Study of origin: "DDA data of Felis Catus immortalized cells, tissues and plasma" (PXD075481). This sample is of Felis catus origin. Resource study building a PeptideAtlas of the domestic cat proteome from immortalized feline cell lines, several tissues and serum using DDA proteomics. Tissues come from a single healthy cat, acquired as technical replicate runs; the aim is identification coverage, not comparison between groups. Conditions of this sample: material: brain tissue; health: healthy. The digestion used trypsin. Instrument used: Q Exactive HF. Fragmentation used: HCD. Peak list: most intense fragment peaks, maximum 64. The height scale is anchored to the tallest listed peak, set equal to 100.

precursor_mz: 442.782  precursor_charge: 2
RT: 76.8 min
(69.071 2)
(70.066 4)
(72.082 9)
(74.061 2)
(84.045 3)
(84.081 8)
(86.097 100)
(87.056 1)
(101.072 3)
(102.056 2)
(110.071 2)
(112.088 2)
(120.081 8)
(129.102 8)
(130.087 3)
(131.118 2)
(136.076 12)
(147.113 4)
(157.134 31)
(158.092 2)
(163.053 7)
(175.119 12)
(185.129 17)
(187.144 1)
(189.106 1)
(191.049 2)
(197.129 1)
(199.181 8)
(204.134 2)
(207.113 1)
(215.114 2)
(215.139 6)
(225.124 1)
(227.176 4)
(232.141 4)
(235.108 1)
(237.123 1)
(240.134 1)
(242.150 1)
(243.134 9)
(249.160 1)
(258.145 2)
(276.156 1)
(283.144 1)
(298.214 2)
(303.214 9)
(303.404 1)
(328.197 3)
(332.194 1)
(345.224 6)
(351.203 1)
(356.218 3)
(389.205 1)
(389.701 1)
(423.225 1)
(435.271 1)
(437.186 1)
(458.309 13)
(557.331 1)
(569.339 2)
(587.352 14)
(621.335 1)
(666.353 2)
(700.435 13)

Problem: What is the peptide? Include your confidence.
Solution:
1. ALLEILGR (confidence 98%)

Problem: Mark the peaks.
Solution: Imm-E-H2O 84.045; Imm-L/I 86.097; Imm-E 102.056; Imm-R-NH3 112.088; a2 157.134; y1-NH3 158.092; y1 175.119; b2 185.129; internal LL-CO 199.181; y2-NH3 215.114; internal LE-CO 215.139; internal LE-H2O 225.124; internal LL 227.176; y2 232.141; internal LE 243.134; b3 298.214; y3-NH3 328.197; y3 345.224; internal LLE 356.218; y4 458.309; y5-H2O 569.339; y5 587.352; y6 700.435

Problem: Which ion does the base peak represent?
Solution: It is Imm-L/I at m/z 86.097: the immonium ion of leucine or isoleucine.

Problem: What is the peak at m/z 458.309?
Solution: The annotation at m/z 458.309 is y4, which stands for the last 4 residues (ILGR), charge 1+.